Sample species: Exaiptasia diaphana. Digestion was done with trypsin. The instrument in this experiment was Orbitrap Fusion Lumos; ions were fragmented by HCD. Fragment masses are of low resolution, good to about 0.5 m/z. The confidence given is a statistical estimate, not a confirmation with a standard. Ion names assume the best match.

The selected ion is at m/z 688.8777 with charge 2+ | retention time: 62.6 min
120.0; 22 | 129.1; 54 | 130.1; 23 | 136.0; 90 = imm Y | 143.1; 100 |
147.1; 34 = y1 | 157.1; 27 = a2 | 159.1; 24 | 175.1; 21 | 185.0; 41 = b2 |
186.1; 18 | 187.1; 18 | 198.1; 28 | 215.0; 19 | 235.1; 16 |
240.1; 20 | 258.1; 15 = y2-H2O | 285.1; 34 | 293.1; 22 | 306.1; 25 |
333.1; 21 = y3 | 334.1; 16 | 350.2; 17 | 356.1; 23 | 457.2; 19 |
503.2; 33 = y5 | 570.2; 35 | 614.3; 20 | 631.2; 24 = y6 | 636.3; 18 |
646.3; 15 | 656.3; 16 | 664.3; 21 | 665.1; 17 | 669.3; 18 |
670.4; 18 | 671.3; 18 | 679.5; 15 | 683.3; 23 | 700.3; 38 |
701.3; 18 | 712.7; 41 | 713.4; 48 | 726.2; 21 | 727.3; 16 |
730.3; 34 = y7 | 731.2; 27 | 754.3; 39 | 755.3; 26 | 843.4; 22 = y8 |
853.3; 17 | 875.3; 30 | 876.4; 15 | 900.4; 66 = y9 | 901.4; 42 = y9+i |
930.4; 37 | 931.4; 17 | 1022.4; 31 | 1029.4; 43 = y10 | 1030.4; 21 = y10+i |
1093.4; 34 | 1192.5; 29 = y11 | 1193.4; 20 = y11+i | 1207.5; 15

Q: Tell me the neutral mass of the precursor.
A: From (m/z − 1.00728) × 2 we get 1375.741 Da.

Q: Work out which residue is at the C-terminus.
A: That is lysine (K).

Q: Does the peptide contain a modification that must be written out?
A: No.

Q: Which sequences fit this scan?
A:
1. IAYEGLVQGIGEK | very high, 99%

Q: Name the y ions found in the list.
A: y1, y3, y5, y6, y7, y8, y9, y10 and y11.

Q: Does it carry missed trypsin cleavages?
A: No, none.

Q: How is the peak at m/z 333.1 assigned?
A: The ion y3 gives the peak at m/z 333.1; it corresponds to the last 3 residues (GEK), charge 1+.

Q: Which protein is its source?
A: phosphoglycerate mutase (2,3-diphosphoglycerate-independent) (A0A913XPR5), residues 204 to 216; the same sequence is also encoded elsewhere (other genes: 1).